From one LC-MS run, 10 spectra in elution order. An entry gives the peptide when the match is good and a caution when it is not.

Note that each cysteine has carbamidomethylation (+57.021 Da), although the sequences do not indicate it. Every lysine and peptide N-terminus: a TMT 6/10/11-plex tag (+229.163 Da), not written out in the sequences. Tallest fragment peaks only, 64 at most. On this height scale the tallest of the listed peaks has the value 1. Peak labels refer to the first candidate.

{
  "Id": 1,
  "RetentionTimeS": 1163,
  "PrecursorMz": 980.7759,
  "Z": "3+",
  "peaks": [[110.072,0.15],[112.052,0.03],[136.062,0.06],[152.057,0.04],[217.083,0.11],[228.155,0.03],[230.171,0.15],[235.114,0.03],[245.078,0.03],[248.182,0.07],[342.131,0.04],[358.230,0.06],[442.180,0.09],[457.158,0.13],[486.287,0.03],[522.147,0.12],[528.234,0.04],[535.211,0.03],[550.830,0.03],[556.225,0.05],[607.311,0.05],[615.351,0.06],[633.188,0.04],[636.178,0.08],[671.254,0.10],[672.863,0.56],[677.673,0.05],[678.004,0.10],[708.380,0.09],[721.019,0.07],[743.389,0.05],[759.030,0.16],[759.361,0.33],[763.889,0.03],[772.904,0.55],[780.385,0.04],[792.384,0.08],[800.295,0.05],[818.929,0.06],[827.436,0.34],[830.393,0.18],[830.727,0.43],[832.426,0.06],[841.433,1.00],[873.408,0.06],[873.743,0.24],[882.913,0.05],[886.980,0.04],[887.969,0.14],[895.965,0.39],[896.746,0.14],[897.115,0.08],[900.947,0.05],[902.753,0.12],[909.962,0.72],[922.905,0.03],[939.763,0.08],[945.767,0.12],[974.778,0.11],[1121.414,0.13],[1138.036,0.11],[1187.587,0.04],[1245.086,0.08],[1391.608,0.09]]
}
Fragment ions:
y10	1121.414
b1	358.230
b2	486.287
b4	743.389
b5^2+	550.830
b6^2+	615.351
b7^2+	672.863
b8^2+	708.380
b9^2+	772.904
b10^2+	841.433
b11^2+	909.962
b15^2+	1138.036
b17^2+	1245.086
y2-H2O	217.083
b10-H2O^2+	832.426
parent-NH3^3+	974.778
int. ED	245.078
int. PDE	342.131
int. PDED	457.158
int. PDEDV	556.225
int. PDEDVD	671.254
imm H	110.072
tag ion	230.171
ID: QQQEKEDAEHHPDEDVDESES selected as M+1 (0.99)
Matched intensity: 50% | Cleavages seen: 12 of 20

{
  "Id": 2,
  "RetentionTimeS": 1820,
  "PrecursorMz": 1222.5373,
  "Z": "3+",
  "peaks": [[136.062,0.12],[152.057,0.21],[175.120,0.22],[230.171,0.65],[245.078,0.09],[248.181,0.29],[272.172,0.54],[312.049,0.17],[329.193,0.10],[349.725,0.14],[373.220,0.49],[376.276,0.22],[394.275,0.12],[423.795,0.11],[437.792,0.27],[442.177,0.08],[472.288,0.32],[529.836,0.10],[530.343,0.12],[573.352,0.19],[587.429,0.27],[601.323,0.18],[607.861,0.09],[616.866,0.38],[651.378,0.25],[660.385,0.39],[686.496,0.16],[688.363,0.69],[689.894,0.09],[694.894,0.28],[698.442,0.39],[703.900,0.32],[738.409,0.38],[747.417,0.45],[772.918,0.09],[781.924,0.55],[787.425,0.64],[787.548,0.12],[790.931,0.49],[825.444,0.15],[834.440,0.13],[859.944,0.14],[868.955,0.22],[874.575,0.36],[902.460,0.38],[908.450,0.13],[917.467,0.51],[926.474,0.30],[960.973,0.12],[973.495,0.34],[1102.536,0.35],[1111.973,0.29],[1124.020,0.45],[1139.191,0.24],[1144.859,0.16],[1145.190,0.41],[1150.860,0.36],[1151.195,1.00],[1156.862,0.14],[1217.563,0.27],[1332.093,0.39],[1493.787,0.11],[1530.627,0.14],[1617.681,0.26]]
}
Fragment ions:
y1	175.120
y2	272.172
y3	373.220
y4	472.288
y6	688.363
y7	787.425
y8	902.460
y9	973.495
y10	1102.536
y11	1217.563
b1	587.429
b2	686.496
b3	787.548
b3^2+	394.275
b4	874.575
b4^2+	437.792
b6^2+	529.836
b7^2+	573.352
b8^2+	616.866
b9^2+	660.385
b10^2+	703.900
b11^2+	747.417
b12^2+	790.931
y15-H3PO4	1617.681
b8-H2O^2+	607.861
b9-H2O^2+	651.378
b10-H2O^2+	694.894
b11-H2O^2+	738.409
b12-H2O^2+	781.924
b13-H3PO4^2+	825.444
b14-H3PO4^2+	868.955
b15-H3PO4^2+	926.474
int. DE	245.078
tag ion	230.171
ID: KVTSPSSSSSSSS[Phospho]SDSES[Phospho]DDEADVSEVTPR selected as M+1 (0.20) or KVTSPSSSSSSSSS[Phospho]DSES[Phospho]DDEADVSEVTPR selected as M+1 (0.20) or KVTSPSSSSSSS[Phospho]SSDSES[Phospho]DDEADVSEVTPR selected as M+1 (0.15) or KVTSPSSSSSS[Phospho]SSSDSES[Phospho]DDEADVSEVTPR selected as M+1 (0.10)
The site of the modification is ambiguous.

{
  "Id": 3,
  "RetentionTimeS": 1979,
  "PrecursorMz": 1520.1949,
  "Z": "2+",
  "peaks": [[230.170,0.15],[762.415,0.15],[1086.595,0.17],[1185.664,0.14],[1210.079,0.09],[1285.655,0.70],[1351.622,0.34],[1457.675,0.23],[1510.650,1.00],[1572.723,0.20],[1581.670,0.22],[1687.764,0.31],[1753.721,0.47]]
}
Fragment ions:
y5	762.415
y10	1351.622
y12	1581.670
y14	1753.721
b9	1285.655
b12	1572.723
b13	1687.764
tag ion	230.170
ID: LERENAEVDGDDDAEEMEAKAED selected as M+1 (0.60)

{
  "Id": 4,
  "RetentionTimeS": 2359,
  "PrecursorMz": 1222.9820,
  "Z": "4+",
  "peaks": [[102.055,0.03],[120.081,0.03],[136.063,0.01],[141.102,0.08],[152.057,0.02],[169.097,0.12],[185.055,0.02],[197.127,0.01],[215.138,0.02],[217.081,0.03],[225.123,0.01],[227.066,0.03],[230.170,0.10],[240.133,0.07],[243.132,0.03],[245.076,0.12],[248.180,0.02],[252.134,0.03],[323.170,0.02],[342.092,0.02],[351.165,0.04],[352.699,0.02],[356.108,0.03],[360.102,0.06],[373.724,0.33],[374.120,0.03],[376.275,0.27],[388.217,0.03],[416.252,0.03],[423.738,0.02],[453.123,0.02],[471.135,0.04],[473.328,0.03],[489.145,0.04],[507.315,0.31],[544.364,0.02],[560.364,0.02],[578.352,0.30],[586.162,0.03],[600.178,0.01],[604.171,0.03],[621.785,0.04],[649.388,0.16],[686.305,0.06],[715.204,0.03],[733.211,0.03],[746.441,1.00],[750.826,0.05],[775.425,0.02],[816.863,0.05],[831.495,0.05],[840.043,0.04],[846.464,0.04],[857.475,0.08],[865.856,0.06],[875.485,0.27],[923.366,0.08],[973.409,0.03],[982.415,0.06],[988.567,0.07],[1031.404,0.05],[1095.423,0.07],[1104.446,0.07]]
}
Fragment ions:
y1	376.275
y2	507.315
y3	578.352
y4	649.388
y5	746.441
y5^2+	373.724
y6	875.485
y7	988.567
b3	831.495
b3^2+	416.252
b6^2+	621.785
b7^2+	686.305
b8^2+	750.826
b10^2+	865.856
b11^2+	923.366
b13^2+	1031.404
y6-H2O	857.475
b10-H3PO4^2+	816.863
b13-H3PO4^2+	982.415
b15-H3PO4^2+	1104.446
int. PA-CO	141.102
int. PA	169.097
int. EI-CO	215.138
int. SE	217.081
int. EI-H2O	225.123
int. ED-H2O	227.066
int. PAA	240.133
int. EI	243.132
int. ED	245.076
int. EDD-H2O	342.092
int. DEE-H2O	356.108
int. EDD	360.102
int. DEE	374.120
int. EEDD	489.145
imm E	102.055
tag ion	230.170
ID: KEDS[Phospho]DEEEDDDSEEDEEDDEDEDEDEDEIEPAAMK selected as M+2 (0.90)
Matched intensity: 85% | Cleavages seen: 14 of 34

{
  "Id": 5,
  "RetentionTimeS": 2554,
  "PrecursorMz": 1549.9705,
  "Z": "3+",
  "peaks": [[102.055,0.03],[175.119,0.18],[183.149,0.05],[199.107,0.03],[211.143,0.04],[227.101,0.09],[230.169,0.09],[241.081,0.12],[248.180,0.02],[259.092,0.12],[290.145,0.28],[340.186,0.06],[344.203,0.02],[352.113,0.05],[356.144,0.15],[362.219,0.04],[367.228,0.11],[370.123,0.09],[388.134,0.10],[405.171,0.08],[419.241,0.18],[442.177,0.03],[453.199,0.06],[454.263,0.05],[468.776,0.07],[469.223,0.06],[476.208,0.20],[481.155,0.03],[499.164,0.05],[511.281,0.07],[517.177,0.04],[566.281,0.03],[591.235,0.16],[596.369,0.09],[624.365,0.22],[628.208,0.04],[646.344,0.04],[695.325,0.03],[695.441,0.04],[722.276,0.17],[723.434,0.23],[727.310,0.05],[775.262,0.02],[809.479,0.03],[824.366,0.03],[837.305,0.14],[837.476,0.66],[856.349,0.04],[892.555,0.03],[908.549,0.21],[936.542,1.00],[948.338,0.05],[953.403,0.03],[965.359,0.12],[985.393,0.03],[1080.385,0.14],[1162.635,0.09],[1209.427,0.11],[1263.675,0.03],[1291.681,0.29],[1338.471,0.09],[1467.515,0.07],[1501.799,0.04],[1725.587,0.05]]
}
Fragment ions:
y1	175.119
y2	290.145
y3	405.171
y4	476.208
y5	591.235
y6	722.276
y7	837.305
y8	965.359
y9	1080.385
y10	1209.427
y11	1338.471
y12	1467.515
y14	1725.587
b1	367.228
b2	454.263
b3	511.281
b4	624.365
b5	723.434
b5^2+	362.219
b6	837.476
b6^2+	419.241
b7	936.542
b7^2+	468.776
b9	1162.635
b10	1291.681
b10^2+	646.344
y8-NH3	948.338
a4	596.369
a5	695.441
a6	809.479
a7	908.549
int. PI-CO	183.149
int. PE-CO	199.107
int. PI	211.143
int. PE	227.101
int. EE-H2O	241.081
int. EE	259.092
int. EPI	340.186
int. PEE	356.144
int. EEE-H2O	370.123
int. EEE	388.134
int. PEEP	453.199
int. EEEE	517.177
int. PEEPI	566.281
int. PEEPIE	695.325
int. PIEEEE	727.310
imm E	102.055
tag ion	230.169
ID: HSGLVNVPEEPIEEEEEEEEEEEEEEEEDQDMDADDR selected as M+2 (0.99)
Matched intensity: 92% | Cleavages seen: 22 of 36

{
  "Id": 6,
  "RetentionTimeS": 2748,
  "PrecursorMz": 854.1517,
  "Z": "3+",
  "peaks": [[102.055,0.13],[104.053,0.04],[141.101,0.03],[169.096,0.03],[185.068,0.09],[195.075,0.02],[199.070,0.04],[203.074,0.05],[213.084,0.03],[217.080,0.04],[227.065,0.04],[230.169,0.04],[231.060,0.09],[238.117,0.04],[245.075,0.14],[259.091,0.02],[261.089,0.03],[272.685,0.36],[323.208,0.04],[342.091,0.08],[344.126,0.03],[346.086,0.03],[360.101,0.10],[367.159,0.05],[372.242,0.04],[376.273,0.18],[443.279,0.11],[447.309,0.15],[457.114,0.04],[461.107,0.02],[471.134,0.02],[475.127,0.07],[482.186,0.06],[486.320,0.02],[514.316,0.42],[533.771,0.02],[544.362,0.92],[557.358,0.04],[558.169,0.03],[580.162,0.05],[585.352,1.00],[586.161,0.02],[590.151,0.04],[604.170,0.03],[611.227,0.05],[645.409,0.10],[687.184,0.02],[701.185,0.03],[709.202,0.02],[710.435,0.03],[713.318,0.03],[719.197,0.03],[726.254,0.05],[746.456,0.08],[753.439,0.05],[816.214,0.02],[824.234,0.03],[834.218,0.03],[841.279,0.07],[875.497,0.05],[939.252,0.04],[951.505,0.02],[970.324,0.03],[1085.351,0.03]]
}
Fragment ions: nothing assigned
ID: none found

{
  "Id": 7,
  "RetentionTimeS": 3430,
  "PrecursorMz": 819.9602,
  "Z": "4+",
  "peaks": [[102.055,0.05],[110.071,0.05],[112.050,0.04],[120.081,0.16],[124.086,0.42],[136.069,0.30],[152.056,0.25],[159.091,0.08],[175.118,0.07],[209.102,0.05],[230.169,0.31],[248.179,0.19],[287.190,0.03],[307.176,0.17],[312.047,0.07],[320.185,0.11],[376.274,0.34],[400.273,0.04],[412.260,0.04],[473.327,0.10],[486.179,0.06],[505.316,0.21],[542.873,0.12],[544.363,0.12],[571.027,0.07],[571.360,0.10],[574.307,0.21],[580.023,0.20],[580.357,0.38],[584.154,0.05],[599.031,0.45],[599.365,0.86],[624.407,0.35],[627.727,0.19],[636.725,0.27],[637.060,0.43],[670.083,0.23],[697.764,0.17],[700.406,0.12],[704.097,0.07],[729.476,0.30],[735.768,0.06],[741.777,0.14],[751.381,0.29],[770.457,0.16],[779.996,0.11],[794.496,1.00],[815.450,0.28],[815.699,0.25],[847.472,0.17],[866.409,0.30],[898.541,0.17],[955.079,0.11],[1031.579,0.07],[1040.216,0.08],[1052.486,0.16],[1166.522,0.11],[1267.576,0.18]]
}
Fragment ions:
y1	376.274
y2	505.316
y4	751.381
y5	866.409
y6	1052.486
y7	1166.522
y8	1267.576
b1	287.190
b2	400.273
b6^2+	542.873
b7^2+	624.407
b9^2+	729.476
b15^3+	704.097
parent-NH3^4+	815.450
imm E	102.055
imm H	110.071
imm W	159.091
tag ion	230.169
parent-NH3^4+ isotope	815.699
ID: GILTLKYPIEH[Oxidation]GIVTNWDDMEK selected as M+1 (0.65)

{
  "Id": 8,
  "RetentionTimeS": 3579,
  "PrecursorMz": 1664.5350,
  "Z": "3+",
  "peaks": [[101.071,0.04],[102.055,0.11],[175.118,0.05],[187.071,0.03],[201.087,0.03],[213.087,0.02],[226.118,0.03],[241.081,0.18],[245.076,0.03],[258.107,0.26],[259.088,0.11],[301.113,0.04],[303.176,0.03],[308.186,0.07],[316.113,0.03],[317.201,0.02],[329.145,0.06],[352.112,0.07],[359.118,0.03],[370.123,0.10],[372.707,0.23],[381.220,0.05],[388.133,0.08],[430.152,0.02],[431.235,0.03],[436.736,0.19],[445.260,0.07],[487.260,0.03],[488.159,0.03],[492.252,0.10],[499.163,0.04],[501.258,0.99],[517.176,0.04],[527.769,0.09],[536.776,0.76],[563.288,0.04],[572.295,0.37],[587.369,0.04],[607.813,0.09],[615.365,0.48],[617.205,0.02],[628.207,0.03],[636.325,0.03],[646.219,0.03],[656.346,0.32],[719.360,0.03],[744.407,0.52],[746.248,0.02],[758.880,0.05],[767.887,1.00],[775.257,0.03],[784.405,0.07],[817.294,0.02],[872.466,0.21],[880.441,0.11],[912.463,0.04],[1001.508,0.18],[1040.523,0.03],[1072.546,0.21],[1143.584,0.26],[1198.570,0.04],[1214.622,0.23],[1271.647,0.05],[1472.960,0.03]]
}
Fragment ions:
b6	872.466
b6^2+	436.736
b7	1001.508
b7^2+	501.258
b5-NH3	784.405
b7-H2O^2+	492.252
ID: REGQTAEVPNLWSVDGEVTVAEQKPGEIAEELASSYERK selected as M+2 (0.35) or REGQTAEVPN[Deamidated]LWSVDGEVTVAEQKPGEIAEELASSYERK selected as M+1 (0.15) or REGQTAEVPNLWSVDGEVTVAEQ[Deamidated]KPGEIAEELASSYERK selected as M+1 (0.05)
The extra dalton could be deamidation or an isotope peak.

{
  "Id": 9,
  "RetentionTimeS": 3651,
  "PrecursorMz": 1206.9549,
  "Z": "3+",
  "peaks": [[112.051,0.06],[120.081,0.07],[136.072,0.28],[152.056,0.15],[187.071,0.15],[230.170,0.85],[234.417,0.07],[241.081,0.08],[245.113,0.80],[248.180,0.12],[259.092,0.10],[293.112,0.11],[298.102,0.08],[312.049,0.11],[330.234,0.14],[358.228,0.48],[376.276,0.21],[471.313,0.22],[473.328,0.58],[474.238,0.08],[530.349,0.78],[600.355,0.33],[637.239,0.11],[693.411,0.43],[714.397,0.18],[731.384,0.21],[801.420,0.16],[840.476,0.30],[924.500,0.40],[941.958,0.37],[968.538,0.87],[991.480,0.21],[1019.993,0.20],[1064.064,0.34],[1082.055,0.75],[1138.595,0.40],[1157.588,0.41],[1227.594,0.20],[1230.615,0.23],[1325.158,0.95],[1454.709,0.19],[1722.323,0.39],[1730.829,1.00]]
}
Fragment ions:
y1	376.276
y2	473.328
y3	530.349
y4	693.411
y5	840.476
y7	968.538
y15^2+	1064.064
b1	358.228
b2	471.313
b3	600.355
b4	714.397
b5	801.420
b8	1157.588
b12^2+	924.500
b14^2+	1082.055
b15^2+	1138.595
b19^2+	1325.158
a1	330.234
int. GE	187.071
imm F	120.081
tag ion	230.170
ID: QLENSLNEFGEKWELNSGDGAFYGPK selected as M+2 (0.99)
Matched intensity: 64% | Cleavages seen: 16 of 25

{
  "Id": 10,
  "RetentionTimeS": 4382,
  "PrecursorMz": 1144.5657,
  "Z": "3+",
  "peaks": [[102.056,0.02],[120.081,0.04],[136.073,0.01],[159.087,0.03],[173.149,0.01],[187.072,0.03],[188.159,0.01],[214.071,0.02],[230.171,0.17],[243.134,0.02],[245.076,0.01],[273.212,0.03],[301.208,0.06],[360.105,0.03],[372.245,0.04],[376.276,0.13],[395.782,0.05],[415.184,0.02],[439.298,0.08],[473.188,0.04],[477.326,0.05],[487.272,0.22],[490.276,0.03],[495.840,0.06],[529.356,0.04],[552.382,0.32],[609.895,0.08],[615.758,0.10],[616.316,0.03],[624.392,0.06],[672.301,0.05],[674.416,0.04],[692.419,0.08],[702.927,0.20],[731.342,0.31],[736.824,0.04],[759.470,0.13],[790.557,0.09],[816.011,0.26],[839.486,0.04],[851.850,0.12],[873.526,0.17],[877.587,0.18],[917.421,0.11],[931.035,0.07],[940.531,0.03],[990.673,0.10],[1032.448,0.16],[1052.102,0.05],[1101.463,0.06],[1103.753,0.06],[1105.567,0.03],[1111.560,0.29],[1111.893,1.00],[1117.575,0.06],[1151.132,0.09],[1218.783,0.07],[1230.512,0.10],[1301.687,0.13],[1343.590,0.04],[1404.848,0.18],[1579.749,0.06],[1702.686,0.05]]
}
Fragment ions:
y1	376.276
y3	790.557
y3^2+	395.782
y4	877.587
y4^2+	439.298
y5	990.673
y5^2+	495.840
y6	1103.753
y6^2+	552.382
y7	1218.783
y7^2+	609.895
y8^2+	674.416
y9	1404.848
y9^2+	702.927
y10^2+	759.470
y11^2+	816.011
y12^2+	873.526
y13^2+	931.035
y15^2+	1052.102
b1	301.208
b2	372.245
b3	487.272
b4	616.316
b5	731.342
b6	917.421
b7	1032.448
y17-H3PO4^2+	1151.132
y19-H3PO4^2+	1301.687
b8-H3PO4	1101.463
b9-H3PO4	1230.512
b10-H3PO4	1343.590
b13-H3PO4	1702.686
a1	273.212
int. AD	187.072
int. EL	243.134
int. DE	245.076
int. DED	360.105
int. LGED	415.184
int. LEDD	473.188
imm E	102.056
tag ion	230.171
ID: AADEDWDS[Phospho]ELEDDLLGEDLLSGKK selected as M+1 (0.99)
Matched intensity: 65% | Cleavages seen: 20 of 23

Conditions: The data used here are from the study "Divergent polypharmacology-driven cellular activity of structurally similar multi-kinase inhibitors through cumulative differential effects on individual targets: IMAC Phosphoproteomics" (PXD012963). Species of origin: Homo sapiens. The study compares two structurally related multi-kinase inhibitors, foretinib and cabozantinib, in lung cancer cells to explain their different anticancer activity. This dataset holds IMAC phosphoproteomics of H1155 cells treated with either drug or DMSO in duplicate, with all six samples combined in one TMT 6-plex pool and split into fractions. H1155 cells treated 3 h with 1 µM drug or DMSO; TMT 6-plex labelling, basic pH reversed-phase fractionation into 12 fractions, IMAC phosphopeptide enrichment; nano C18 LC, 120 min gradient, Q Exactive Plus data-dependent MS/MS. Sample conditions: strain: NCI-H1155; material: cells; health: lung cancer cell line; dose: 1 µM; time: 3 h; extract: IMAC phosphopeptide enrichment; tmt channels: DMSO vehicle, foretinib, cabozantinib (duplicates each). enzyme=trypsin.